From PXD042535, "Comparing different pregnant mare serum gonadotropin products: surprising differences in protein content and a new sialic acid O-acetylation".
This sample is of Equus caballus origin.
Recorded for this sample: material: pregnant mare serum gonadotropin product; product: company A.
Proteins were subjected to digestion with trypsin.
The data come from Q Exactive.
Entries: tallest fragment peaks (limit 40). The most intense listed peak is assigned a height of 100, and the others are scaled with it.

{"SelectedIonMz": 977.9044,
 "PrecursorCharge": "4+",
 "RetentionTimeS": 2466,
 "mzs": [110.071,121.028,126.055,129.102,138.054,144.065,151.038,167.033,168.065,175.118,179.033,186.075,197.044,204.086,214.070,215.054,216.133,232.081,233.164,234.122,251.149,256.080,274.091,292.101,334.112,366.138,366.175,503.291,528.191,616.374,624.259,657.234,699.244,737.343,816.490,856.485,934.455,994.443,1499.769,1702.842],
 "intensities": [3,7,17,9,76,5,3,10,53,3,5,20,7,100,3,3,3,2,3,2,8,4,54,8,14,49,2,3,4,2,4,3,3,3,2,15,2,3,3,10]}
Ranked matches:
1. C[Carbamidomethyl]VYN[Glycan:HexNAc5Hex5NeuAc2]FSILTVQR isolated at M+1 (confidence 90%)
Modified residues: carbamidomethylation on C1 and an N-glycan of composition HexNAc5Hex5NeuAc2 on N4 | Formula: C159H255N25O85S | Protein's organism: Equus caballus | Precursor neutral mass: 3907.588 Da (M+1 peak)
Peak annotations: y1 = 175.118, y4 = 503.291, y5 = 616.374, y7 = 816.490, HexNAc fragment oxonium = 138.054, HexNAc fragment oxonium = 144.065, HexNAc-2H2O oxonium = 168.065, HexNAc-H2O oxonium = 186.075, HexNAc oxonium = 204.086, NeuAc-H2O oxonium = 274.091, NeuAc oxonium = 292.101, HexHexNAc oxonium = 366.138, Hex2HexNAc oxonium = 528.191, HexHexNAcNeuAc oxonium = 657.234, Y0 = 1499.769, Y1 = 1702.842